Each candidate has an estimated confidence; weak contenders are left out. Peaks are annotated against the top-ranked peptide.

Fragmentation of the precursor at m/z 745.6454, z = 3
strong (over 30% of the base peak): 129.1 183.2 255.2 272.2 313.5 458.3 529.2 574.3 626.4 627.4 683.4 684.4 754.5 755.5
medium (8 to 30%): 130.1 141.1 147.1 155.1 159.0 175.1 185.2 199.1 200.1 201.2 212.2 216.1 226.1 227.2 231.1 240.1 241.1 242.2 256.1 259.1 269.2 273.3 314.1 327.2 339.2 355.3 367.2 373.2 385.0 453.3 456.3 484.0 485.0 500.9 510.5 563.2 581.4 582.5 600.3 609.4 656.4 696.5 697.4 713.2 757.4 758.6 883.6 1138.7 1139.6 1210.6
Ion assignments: 175.1 y1+; 272.2 y2+; 201.2 y3++; 458.3 y4+; 529.2 y5+; 626.4 y6+; 683.4 y7+; 754.5 y8+; 883.6 y9+; 129.1 b2+; 200.1 b3+; 255.2 y2-NH3+; 269.2 b4-H2O+; 563.2 b14-H3PO4++; 713.2 precursor-H3PO4+++; 627.4 y6+ iso1; 755.5 y8+ iso1
ID: GAASGPSAAEEAGS(+79.97)EEAGPAGEPR, 0.70; or GAASGPS(+79.97)AAEEAGSEEAGPAGEPR, 0.15; or GAAS(+79.97)GPSAAEEAGSEEAGPAGEPR, 0.10
Organism: Mus musculus

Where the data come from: Species sampled: Mus musculus. For these measurements the instrument was Orbitrap Fusion Lumos. The fragment scans are low resolution (about ±0.5 m/z).